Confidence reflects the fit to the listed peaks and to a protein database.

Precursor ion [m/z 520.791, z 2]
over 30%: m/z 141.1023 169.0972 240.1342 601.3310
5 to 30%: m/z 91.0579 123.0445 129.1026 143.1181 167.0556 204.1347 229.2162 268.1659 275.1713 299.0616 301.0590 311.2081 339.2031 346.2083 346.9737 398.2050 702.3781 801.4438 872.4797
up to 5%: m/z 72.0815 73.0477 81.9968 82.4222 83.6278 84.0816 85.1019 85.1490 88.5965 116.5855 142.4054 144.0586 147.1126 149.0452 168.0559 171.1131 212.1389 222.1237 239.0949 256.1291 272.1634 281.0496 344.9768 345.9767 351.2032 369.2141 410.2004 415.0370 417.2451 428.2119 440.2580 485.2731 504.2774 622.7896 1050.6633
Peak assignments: 147.1126 y1 +K; 204.1347 y2 +G; 275.1713 y3 +A; 346.2083 y4 +A; 417.2451 y5 +A; 504.2774 y6 +S; 601.3310 y7 +P; 702.3781 y8 +T; 801.4438 y9 +V; 872.4797 y10 +A; 485.2731 y11^2 +P; 169.0972 b2 +AP; 240.1342 b3 +A; 339.2031 b4 +V; 129.1026 y1-H2O; 222.1237 b3-H2O; 141.1023 a2; 212.1389 a3; 311.2081 a4; 143.1181 internal AV-CO; 171.1131 internal AV; 256.1291 internal PSA; 268.1659 internal PAV; 369.2141 internal PAVT; 398.2050 internal PSAAA; 72.0815 imm. V; 84.0816 imm. K-NH3
Hits:
#1 APAVTPSAAAGK, probability 0.99
Elemental formula: C45H77N13O15
Explained intensity: 74%
Backbone bonds with an ion: 11 of 11
Order not fixed by the main ion series: none

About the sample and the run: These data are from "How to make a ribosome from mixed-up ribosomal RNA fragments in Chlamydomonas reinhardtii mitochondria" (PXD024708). Biological source: Chlamydomonas reinhardtii. Proteins were proteolysed with trypsin. Acquisition was done on Q Exactive.